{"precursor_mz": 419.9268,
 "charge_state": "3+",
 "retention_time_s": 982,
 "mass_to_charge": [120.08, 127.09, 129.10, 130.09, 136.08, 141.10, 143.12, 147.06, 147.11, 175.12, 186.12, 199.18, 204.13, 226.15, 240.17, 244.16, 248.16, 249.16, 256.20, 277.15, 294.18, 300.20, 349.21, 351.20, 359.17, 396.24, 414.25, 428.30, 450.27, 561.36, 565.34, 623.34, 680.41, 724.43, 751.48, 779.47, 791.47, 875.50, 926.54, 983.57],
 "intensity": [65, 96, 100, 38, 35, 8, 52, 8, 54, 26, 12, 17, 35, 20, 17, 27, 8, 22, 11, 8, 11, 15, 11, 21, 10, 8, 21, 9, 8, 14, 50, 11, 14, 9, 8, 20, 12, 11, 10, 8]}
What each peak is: 147.11 is y1; 204.13 is y2; 351.20 is y3; 450.27 is y4; 565.34 is y10(2+); 129.10 is y1-H2O; 130.09 is y1-NH3; 186.12 is y2-H2O; 791.47 is b7-NH3; 396.24 is b7-NH3(2+); 414.25 is precursor-NH3(3+); 120.08 is imm. F
Top hit: KAERPLIVFGK
Confidence: near certain, 99%
Modified residues: none | Monoisotopic mass: 1256.7605 Da | Precursor mass error: -1.5 ppm | Share of listed intensity explained: 45% | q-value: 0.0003 | Neutral mass: 1256.759 Da | Stretches of unproven order: A2-I7

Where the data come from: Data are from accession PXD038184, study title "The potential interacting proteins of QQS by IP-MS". This one is from Arabidopsis thaliana. Sample conditions: material: anthers; time: flower stage 12-15; extract: immunoprecipitate. Proteins were digested with trypsin. Fragment spectra were generated by HCD and measured on LTQ.